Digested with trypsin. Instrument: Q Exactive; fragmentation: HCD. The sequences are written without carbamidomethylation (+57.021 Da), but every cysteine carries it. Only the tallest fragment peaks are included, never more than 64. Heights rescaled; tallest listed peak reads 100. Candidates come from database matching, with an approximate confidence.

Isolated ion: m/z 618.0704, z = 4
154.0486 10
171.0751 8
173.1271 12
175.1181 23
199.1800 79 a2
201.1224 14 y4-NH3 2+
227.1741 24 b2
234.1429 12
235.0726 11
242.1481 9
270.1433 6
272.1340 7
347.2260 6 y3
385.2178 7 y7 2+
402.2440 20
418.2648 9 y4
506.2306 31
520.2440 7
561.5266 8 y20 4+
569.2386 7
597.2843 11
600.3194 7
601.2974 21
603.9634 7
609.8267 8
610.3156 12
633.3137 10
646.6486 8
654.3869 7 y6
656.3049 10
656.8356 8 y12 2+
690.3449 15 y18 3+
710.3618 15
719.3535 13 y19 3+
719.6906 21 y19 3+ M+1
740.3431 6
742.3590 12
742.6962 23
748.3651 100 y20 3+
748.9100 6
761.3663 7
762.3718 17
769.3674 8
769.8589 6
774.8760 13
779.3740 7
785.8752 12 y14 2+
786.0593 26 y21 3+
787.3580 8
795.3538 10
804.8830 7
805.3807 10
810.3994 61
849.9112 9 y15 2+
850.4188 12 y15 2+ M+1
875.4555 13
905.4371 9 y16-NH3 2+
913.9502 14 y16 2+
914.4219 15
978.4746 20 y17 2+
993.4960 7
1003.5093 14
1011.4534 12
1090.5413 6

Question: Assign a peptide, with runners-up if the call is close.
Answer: IISSIEQKEESRGNEDHVASIK
Reliability: confident, 99%
Other contenders: n/a